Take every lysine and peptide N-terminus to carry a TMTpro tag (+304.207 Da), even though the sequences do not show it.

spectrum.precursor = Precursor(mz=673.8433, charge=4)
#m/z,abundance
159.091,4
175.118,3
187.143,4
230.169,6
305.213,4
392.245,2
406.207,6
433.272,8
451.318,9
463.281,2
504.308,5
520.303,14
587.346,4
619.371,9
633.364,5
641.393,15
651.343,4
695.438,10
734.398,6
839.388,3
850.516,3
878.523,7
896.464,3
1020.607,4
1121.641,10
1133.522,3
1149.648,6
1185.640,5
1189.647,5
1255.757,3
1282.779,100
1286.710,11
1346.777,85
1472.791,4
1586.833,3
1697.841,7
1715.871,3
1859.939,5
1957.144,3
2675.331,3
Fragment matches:
- y1, 175.118
- y6, 1020.607
- y7, 1149.648
- y8, 1286.710
- y9, 1472.791
- y10, 1586.833
- y11, 1715.871
- b1, 392.245
- b2, 463.281
- b3, 520.303
- b4, 619.371
- b5, 734.398
- imm W, 159.091
- cleaved tag, 305.213
Call: SAGVDDQENWHEGKENIR (prob. 99%)
Elemental formula: C102[13C]14H180N30[15N]4O39 | Precursor error: -2.1 ppm | Explained intensity: 19% | Bonds covered: 12 of 17 | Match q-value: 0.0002 | Protein match: Cytosol aminopeptidase (Lap3, Q9CPY7) | Location: 105-122

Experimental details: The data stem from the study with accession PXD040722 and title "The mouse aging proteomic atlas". The sample was obtained from Mus musculus. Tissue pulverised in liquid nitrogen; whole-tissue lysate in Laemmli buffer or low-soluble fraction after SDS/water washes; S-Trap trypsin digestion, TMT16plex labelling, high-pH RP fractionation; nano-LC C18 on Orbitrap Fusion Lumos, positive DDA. Conditions of this sample: strain: C57BL/6J; genotype: wild type; mixed in run: ages 6, 15, 24 and 30 months. Digestion was done with trypsin. The spectra were recorded on Orbitrap Fusion Lumos.